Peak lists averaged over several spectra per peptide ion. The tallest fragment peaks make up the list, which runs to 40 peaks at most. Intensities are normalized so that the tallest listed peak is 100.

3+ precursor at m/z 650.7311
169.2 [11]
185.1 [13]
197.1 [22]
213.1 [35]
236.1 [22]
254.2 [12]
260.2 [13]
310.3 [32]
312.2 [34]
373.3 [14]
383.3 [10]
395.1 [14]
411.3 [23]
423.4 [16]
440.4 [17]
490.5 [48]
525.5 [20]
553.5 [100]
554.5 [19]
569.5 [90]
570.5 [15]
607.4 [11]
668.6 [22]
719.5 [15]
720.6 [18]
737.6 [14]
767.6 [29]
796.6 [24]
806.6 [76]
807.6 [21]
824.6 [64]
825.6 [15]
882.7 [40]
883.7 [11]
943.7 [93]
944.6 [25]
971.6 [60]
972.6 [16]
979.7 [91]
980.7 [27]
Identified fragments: y2 +IK (260.2) | y3 +I (373.3) | y5 +PV (569.5) | y6 +V (668.6) | y7 +V (767.6) | y8 +D (882.7) | y9 +P (979.7) | y9++ (490.5) | y11++ +SF (607.4) | b4 (440.4) | b5 +L (553.5) | b7 +PS (737.6) | b8 +S (824.6) | b9 +F (971.6) | b2-NH3 (197.1) | b3-NH3 (310.3) | b4-NH3 (423.4) | b7-H2O (719.5) | b7-NH3 (720.6) | b8-H2O (806.6) | a5 (525.5) | a8 (796.6) | b5 isotope (554.5) | y5 isotope (570.5) | b8 isotope (825.6) | y8 isotope (883.7) | b9 isotope (972.6) | y9 isotope (980.7)
Match: RGLLLPSSFPDVVPVIIK
P(correct): 99%
PTMs: none | Chemical formula: C93H156N22O23 | Matched intensity: 75% | Bond coverage: 11 of 17 | Order not fixed by the main ion series: R1-L4, P6-S7, P14-V15, I17-K18

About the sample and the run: This one is from Zea mays. Precursors were fragmented using HCD. Fragment tolerance: 0.5 m/z.